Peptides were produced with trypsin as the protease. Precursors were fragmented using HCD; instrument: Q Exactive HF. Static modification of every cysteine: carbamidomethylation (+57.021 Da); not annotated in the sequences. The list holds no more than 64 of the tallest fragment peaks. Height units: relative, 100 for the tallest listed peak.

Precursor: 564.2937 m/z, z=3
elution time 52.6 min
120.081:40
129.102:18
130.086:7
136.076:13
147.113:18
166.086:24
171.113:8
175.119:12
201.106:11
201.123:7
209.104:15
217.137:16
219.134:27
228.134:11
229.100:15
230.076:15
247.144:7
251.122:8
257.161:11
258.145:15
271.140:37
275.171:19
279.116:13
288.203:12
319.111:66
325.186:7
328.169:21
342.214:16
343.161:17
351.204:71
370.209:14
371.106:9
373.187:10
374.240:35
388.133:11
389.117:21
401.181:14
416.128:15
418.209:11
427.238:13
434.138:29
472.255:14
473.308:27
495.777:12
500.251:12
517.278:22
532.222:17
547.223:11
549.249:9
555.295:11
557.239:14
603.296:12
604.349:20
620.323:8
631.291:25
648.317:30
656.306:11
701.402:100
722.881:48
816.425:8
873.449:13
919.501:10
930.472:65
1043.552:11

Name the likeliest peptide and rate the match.
VGNVFMIGGDPMVVQK - 99%

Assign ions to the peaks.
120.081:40 imm F
129.102:18 a2
130.086:7 y1-17
136.076:13 unknown
147.113:18 y1
166.086:24 unknown
171.113:8 IG internal
175.119:12 unknown
201.106:11 PM-28 internal
201.123:7 unknown
209.104:15 unknown
217.137:16 unknown
219.134:27 unknown
228.134:11 VQ internal
229.100:15 PM internal
230.076:15 GGD internal
247.144:7 VF internal
251.122:8 FM-28 internal
257.161:11 y2-18
258.145:15 y2-17
271.140:37 b3
275.171:19 y2
279.116:13 FM internal
288.203:12 unknown
319.111:66 unknown
325.186:7 unknown
328.169:21 PMV internal
342.214:16 a4
343.161:17 IGGD internal
351.204:71 y6^2
370.209:14 b4
371.106:9 unknown
373.187:10 unknown
374.240:35 y3
388.133:11 unknown
389.117:21 unknown
401.181:14 unknown
416.128:15 unknown
418.209:11 GNVF internal
427.238:13 PMVV internal
434.138:29 unknown
472.255:14 unknown
473.308:27 y4
495.777:12 unknown
500.251:12 b5-17
517.278:22 b5
532.222:17 unknown
547.223:11 unknown
549.249:9 unknown
555.295:11 PMVVQ internal
557.239:14 unknown
603.296:12 unknown
604.349:20 y5
620.323:8 a6
631.291:25 b6-17
648.317:30 b6
656.306:11 unknown
701.402:100 y6
722.881:48 unknown
816.425:8 y7
873.449:13 y8
919.501:10 unknown
930.472:65 y9
1043.552:11 y10